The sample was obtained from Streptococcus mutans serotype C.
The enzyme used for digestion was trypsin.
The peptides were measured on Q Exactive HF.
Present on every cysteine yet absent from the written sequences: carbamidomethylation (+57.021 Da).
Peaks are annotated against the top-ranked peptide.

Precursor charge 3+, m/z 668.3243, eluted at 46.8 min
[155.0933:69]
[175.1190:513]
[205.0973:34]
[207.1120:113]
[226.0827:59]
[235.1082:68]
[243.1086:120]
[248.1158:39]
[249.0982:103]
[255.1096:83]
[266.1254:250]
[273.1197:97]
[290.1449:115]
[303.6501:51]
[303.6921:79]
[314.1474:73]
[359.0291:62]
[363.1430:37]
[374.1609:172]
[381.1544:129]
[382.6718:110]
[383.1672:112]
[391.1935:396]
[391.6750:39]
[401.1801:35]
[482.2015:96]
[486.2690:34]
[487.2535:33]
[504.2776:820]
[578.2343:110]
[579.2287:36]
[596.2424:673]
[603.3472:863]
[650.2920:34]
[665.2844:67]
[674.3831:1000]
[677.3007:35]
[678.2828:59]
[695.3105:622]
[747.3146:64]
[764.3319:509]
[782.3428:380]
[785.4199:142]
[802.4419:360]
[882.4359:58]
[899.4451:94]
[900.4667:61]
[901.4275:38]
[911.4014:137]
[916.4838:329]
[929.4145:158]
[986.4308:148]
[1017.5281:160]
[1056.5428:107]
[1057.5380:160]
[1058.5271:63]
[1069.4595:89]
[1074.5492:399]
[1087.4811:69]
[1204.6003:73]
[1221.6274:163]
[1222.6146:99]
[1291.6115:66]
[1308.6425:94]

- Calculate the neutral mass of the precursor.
  By the relation M = (m/z − 1.00728) × 3, M is 2001.951 Da.

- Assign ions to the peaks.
    175.1190 y1
  290.1449 y2
  391.1935 y3
  504.2776 y4
  603.3472 y5
  674.3831 y6
  802.4419 y7
  916.4838 y8
  1017.5281 y9
  1074.5492 y10
  1221.6274 y11
  1308.6425 y12
  266.1254 b2
  381.1544 b3
  482.2015 b4
  596.2424 b5
  695.3105 b6
  782.3428 b7
  391.6750 b7^2
  929.4145 b8
  986.4308 b9
  1087.4811 b10
  273.1197 y2-17
  486.2690 y4-18
  487.2535 y4-17
  785.4199 y7-17
  1056.5428 y10-18
  1057.5380 y10-17
  1204.6003 y11-17
  248.1158 b2-18
  249.0982 b2-17
  363.1430 b3-18
  578.2343 b5-18
  677.3007 b6-18
  678.2828 b6-17
  764.3319 b7-18
  382.6718 b7-18^2
  383.1672 b7-17^2
  911.4014 b8-18
  1069.4595 b10-18
  205.0973 internal FG
  207.1120 internal SF-28
  235.1082 internal SF
  243.1086 internal NQ
  314.1474 internal NQA
  401.1801 internal GTNQ

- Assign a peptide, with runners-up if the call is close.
  HQDTNVSFGTNQAVLTDR, probability 0.99

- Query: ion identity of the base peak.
  m/z 674.3831 corresponds to y6, i.e. the last 6 residues (AVLTDR), charge 1+.

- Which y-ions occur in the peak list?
  y1, y2, y3, y4, y5, y6, y7, y8, y9, y10, y11 and y12.

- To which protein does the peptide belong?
  Penicillin-binding protein PBP1A (pbp1a, A0AAX1K0V0), residues 379 to 396.